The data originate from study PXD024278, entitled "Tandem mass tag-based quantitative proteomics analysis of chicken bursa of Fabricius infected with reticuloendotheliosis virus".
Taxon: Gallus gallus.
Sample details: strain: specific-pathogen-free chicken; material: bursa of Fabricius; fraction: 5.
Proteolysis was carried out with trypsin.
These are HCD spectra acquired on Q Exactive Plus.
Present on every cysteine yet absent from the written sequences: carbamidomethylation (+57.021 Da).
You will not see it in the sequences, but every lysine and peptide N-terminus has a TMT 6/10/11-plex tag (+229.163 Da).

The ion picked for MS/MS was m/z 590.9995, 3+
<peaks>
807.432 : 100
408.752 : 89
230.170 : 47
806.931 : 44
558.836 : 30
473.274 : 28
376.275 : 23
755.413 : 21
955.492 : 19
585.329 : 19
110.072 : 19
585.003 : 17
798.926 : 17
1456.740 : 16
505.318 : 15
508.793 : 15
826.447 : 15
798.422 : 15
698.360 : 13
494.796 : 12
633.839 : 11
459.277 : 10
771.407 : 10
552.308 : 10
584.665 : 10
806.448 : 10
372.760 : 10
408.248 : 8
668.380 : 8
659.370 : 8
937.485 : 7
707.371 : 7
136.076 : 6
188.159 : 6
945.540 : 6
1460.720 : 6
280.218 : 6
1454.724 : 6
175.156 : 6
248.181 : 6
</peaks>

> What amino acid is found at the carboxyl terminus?
K = lysine.

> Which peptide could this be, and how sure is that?
KNDEASYEK - 0.99

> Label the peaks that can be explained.
408.752 b(3)(2+)
230.170 intact tag
473.274 b(4)(2+)
376.275 y(1)
755.413 y(4)
955.492 y(6)
585.329 prec-NH3(3+)
505.318 y(2)
508.793 b(5)(2+)
826.447 y(5)
698.360 b(8)(2+)
633.839 b(7)(2+)
552.308 b(6)(2+)
668.380 y(3)
937.485 y(6)-H2O
136.076 imm. Y
945.540 b(4)

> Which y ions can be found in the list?
y1, y2, y3, y4, y5 and y6.

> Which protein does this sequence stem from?
Enhancer of polycomb homolog (EPC1, A0A8V0XMX7), residues 225 to 233; the same sequence is also encoded elsewhere (other genes: 1).

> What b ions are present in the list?
b3, b4, b5, b6, b7 and b8.